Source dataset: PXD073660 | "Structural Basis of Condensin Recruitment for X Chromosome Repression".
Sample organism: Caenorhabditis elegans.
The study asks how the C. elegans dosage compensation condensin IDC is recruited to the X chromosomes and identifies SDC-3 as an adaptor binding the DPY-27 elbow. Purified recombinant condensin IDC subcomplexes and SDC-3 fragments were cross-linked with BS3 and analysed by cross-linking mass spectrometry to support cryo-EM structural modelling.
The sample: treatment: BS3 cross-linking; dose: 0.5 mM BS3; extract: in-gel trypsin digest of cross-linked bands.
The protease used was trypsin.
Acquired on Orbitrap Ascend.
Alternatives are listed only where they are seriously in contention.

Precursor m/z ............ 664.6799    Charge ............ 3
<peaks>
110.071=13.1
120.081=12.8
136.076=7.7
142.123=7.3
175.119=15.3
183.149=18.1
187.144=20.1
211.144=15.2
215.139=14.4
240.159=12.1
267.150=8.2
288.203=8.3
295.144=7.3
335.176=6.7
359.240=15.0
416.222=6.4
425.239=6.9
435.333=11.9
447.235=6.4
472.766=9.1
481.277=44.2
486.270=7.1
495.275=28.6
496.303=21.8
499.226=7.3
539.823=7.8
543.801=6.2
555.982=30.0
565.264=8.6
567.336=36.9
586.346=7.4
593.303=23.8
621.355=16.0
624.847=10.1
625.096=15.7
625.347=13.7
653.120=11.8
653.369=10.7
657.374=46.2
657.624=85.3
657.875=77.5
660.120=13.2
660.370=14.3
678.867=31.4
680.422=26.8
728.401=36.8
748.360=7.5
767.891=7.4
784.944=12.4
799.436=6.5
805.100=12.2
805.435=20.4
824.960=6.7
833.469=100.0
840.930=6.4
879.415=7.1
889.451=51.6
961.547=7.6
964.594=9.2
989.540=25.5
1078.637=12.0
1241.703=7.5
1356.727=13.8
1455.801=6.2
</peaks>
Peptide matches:
- ITPFTFHGVISNITEM(+57.02)K [25%]
- ITPFTFHGVISNITEMK(+57.02) [15%]
- something unlisted [60%]
The site of the modification is ambiguous.
Observed mass: 1991.018 Da
Peak annotations for the first candidate: y15^2 889.45 | y15^3 593.30 | a2 187.14 | b2 215.14 | immonium H 110.07 | immonium F 120.08 | y4 565.26 | y7 879.42 | y2 335.18 | y14^2 840.93